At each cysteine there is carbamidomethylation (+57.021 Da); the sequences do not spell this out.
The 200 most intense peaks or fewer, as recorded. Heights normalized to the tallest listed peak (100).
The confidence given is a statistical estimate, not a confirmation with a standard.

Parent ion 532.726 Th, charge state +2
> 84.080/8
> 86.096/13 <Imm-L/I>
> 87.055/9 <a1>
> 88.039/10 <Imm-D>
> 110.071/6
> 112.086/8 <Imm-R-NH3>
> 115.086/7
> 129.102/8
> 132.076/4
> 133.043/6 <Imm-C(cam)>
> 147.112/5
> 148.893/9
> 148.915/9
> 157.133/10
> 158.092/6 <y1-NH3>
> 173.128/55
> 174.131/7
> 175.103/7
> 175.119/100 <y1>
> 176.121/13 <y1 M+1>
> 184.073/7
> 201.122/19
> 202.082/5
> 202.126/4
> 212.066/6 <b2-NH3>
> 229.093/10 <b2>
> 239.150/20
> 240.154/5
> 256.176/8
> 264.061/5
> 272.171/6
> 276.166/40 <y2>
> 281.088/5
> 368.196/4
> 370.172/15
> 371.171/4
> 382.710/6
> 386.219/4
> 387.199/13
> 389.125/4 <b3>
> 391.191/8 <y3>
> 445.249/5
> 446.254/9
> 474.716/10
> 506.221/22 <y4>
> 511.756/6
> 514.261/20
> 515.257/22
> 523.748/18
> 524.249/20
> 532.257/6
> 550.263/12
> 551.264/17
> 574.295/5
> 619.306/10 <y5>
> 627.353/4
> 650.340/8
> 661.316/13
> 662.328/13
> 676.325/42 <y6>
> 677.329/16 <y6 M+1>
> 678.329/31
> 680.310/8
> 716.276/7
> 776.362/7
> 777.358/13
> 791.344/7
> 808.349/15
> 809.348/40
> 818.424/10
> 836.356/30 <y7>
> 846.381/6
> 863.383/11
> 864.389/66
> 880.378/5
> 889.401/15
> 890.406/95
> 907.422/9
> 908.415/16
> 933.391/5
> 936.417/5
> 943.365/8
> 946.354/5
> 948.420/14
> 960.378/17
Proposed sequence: NNCGLDDTR
Confidence: confident, 99%
Molecular formula: C39H65N15O18S
Explained intensity: 29%
Neutral mass: 1063.437 Da
Residues the ladder does not order: none

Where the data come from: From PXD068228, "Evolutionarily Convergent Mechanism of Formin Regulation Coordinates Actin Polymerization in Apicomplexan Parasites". Taxon: Toxoplasma gondii ME49. Experimental condition: strain: ME49; extract: in-gel tryptic digest. enzyme=trypsin. These spectra were measured on Orbitrap Eclipse.